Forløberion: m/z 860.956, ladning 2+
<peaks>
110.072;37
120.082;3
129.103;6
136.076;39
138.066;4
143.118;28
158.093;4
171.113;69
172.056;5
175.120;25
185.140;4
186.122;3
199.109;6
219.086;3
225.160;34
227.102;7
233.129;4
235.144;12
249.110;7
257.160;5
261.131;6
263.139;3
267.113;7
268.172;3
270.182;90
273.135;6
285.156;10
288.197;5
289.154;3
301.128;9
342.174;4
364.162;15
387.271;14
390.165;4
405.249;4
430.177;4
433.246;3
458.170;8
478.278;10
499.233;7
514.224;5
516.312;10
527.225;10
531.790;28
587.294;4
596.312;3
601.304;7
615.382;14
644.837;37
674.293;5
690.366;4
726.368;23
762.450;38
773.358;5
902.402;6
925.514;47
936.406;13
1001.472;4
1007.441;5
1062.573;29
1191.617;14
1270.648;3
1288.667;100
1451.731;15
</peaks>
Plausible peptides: {"GLVYPEHYFVEVLR": "confident"}
Mods: none | Formula: C83H121N19O21 | Monoisotopic mass: 1719.8984 Da | Share of listed intensity explained: 80% | Neutral mass: 1719.897 Da | Order taken from the database: G1-L2, V12-L13
What each peak is: 110.072 immonium H, 120.082 immonium F, 136.076 immonium Y, 143.118 a2, 158.093 y1-17, 171.113 b2, 175.120 y1, 199.109 internal PE-28, 227.102 internal PE, 235.144 internal VY-28, 263.139 internal VY, 270.182 b3, 273.135 internal HY-28, 301.128 internal HY, 364.162 internal PEH, 387.271 y3, 390.165 internal YPE, 405.249 a4, 433.246 b4, 516.312 y4, 527.225 internal YPEH, 531.790 y8^2, 596.312 y9^2, 615.382 y5, 644.837 y10^2, 674.293 internal PEHYF, 726.368 y11^2, 762.450 y6, 773.358 internal PEHYFV, 925.514 y7, 1062.573 y8, 1191.617 y9, 1270.648 y10-18, 1288.667 y10, 1451.731 y11

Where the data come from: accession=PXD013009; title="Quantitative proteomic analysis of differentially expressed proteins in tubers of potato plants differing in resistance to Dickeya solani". Sample: Solanum tuberosum. Protease for the digest: trypsin. Spectrometer: Q Exactive.